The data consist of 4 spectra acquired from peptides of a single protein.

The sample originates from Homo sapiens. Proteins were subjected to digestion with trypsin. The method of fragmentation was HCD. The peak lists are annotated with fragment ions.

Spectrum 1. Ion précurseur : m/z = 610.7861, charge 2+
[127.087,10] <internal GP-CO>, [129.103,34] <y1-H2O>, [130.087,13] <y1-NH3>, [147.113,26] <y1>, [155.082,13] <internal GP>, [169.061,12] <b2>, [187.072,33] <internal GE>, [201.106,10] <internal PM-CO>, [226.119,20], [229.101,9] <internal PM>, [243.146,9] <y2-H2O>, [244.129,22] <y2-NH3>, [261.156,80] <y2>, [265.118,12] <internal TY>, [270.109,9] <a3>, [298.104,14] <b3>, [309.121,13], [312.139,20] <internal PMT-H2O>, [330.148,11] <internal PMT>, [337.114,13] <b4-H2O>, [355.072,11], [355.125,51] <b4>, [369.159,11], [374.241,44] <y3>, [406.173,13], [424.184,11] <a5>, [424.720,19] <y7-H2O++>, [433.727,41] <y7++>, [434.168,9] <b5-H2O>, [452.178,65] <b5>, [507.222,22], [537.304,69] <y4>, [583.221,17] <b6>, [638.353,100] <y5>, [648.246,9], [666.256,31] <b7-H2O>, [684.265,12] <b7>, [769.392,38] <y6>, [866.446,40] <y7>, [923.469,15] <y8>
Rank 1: [-17.0265]-QGEGPMTYLNK, confident, 99%

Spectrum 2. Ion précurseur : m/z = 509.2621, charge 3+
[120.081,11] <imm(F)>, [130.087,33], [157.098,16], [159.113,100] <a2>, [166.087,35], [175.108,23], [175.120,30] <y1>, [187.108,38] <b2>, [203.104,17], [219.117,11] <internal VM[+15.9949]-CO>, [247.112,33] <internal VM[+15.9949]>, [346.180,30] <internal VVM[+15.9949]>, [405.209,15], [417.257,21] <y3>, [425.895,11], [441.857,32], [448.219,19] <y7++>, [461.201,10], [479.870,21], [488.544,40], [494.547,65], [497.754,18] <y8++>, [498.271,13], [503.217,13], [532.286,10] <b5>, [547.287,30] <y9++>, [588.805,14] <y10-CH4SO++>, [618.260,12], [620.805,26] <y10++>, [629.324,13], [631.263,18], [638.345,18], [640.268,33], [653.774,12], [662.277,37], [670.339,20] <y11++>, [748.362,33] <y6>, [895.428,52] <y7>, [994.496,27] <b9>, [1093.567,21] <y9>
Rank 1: SVVM[+15.9949]VVFSEDKNR, confident, 99%

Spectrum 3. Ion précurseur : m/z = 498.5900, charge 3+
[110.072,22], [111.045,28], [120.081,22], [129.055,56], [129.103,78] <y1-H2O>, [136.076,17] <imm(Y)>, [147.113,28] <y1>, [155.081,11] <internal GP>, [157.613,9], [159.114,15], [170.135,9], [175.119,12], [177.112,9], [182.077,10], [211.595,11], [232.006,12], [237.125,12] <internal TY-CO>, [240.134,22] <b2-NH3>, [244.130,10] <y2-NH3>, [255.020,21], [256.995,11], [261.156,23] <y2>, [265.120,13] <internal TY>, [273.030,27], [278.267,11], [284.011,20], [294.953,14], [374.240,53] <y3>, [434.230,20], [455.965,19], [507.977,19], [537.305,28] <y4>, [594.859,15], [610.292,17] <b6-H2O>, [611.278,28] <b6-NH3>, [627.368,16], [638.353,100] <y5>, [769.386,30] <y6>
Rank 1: QKQGEGPMTYLNK, fairly confident, 90%

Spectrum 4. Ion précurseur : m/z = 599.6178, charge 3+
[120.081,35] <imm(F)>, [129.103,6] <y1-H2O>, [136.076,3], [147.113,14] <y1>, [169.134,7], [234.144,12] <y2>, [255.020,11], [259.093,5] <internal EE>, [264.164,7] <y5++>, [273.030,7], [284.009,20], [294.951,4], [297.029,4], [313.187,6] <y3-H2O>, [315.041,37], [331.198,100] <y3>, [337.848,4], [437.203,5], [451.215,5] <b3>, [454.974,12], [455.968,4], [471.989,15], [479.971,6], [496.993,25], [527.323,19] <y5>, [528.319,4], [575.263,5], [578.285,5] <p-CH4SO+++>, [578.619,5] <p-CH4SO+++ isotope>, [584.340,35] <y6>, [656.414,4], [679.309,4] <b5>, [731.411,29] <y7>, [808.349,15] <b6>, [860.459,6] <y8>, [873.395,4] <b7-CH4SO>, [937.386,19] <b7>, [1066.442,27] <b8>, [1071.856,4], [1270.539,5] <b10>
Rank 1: M[+15.9949]FRPMEEEFGPVPSK, fairly confident, 95%

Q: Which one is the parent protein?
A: Grainyhead-like protein 2 homolog (GRHL2, Q6ISB3).

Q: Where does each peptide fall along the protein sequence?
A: QKQGEGPMTYLNK (260-272), QGEGPMTYLNK (262-272), SVVMVVFSEDKNR (298-310), MFRPMEEEFGPVPSK (514-528).

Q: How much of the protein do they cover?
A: Covered: 41 of 625 residues = 7%.